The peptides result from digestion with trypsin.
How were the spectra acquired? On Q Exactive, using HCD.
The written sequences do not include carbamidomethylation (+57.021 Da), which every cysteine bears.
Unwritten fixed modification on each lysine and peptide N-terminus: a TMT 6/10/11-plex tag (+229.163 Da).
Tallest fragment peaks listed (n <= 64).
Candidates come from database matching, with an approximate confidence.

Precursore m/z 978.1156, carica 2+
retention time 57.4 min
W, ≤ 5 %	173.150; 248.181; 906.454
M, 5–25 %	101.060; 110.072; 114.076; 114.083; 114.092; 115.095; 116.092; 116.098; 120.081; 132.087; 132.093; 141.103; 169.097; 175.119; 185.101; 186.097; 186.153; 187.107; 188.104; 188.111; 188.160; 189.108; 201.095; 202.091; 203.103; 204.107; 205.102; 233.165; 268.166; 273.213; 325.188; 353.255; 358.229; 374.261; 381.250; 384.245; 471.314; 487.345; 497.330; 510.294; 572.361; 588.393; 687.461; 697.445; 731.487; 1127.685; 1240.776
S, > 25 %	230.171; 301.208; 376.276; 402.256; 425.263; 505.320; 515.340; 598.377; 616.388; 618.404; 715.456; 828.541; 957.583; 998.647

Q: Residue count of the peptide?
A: It has 14 residues.

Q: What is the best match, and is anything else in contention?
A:
1) ATLTVLEPAVIIEK	high

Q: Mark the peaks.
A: y1+ at 376.28 | y2+ at 505.32 | y3+ at 618.40 | y4+ at 731.49 | y7+ at 998.65 | y8+ at 1127.69 | y9+ at 1240.78 | b1+ at 301.21 | b2+ at 402.26 | b3+ at 515.34 | b4+ at 616.39 | b5+ at 715.46 | b6+ at 828.54 | b7+ at 957.58 | b2-H2O+ at 384.25 | b3-H2O+ at 497.33 | b4-H2O+ at 598.38 | b5-H2O+ at 697.45 | a1+ at 273.21 | a2+ at 374.26 | a3+ at 487.35 | a4+ at 588.39 | a5+ at 687.46 | int. PA-CO at 141.10 | int. PA at 169.10 | int. PAV at 268.17 | int. PAVI at 381.25 | cleaved tag at 230.17